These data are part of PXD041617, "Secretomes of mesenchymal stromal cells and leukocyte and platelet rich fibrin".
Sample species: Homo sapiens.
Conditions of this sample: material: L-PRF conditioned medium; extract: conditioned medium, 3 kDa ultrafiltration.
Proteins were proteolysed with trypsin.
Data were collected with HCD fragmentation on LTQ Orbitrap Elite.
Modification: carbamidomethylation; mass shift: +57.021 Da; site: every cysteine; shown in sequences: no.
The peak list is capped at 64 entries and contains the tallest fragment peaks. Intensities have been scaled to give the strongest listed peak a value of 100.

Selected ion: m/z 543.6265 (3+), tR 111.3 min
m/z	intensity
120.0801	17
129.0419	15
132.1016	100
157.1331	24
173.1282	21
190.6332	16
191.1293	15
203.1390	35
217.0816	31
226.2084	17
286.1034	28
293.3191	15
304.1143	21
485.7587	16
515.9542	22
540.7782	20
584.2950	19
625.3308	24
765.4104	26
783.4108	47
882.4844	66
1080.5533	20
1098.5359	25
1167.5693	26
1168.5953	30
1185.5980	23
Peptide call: LFNHLSAVSESIQAL - 0.90
Mods: none
Formula: C73H117N19O23
Share of listed intensity explained: 70%
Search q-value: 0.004
Source protein: Adenylyl cyclase-associated protein 1 (CAP1, Q01518)
Position in protein: 127-141
Organism: Homo sapiens
Observed mass: 1627.858 Da
Specificity: one end was not made by the enzyme
Residues whose order the peaks leave open: L1-A7, S9-E10, I12-Q13
Fragment annotation: y(1) +L = 132.1016; y(2) +A = 203.1390; b(7) = 783.4108; b(8) +V = 882.4844; b(10) +SE = 1098.5359; b(11) +S = 1185.5980; b(7)-H2O = 765.4104; b(10)-H2O = 1080.5533; b(10)-H2O²⁺ = 540.7782; b(11)-H2O = 1167.5693; b(11)-H2O²⁺ = 584.2950; SE internal = 217.0816; SES-H2O internal = 286.1034; SES internal = 304.1143; imm F = 120.0801